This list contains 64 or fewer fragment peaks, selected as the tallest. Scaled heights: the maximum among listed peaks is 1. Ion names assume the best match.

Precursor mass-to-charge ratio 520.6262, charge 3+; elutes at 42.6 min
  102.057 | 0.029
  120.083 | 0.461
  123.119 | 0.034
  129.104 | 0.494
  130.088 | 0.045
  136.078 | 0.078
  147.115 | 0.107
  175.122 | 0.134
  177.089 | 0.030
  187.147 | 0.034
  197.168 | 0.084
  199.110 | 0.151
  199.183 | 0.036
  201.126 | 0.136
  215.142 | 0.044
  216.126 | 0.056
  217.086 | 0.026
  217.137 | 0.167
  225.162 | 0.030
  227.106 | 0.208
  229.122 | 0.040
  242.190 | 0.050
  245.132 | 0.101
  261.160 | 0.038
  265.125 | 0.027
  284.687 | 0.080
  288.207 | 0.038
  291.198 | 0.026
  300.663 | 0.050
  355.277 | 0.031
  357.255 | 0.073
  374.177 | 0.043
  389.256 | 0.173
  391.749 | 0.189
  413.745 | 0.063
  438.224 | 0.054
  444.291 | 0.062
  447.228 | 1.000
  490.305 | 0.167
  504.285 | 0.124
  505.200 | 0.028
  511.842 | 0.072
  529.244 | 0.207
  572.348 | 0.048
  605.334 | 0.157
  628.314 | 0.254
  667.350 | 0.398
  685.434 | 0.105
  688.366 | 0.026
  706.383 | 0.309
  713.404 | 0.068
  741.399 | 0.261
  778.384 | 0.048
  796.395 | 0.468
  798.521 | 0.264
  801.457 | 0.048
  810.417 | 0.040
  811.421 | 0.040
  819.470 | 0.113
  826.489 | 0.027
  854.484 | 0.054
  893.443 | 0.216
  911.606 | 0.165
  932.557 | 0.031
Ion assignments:
y1: 175.122
y2: 288.207
y3: 389.256
y4: 490.305
y5: 605.334
y6: 706.383
y7: 819.470
y8: 932.557
b4: 529.244
b4^2: 265.125
b5: 628.314
b6: 741.399
b7: 854.484
y6-18: 688.366
y7-18: 801.457
a1: 102.057
a6: 713.404
a7: 826.489
First choice: ERNEVLLTDTTLR (prob. 99%)
Mass error: +16.2 ppm
Share of listed intensity explained: 26%
Bonds covered: 9 of 12
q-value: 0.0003
Observed mass: 1558.857 Da
Residues the ladder does not order: E1-E4
Likely co-fragmented peptide: FPEYDTLR (2+), giving b2 245.132, b3 374.177, y4 504.285, y5 667.350, y6 796.395, y7 893.443

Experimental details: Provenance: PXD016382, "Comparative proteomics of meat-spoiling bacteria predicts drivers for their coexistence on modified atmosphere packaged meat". The peptides result from digestion with trypsin. Precursors were fragmented using HCD; instrument: Q Exactive HF-X.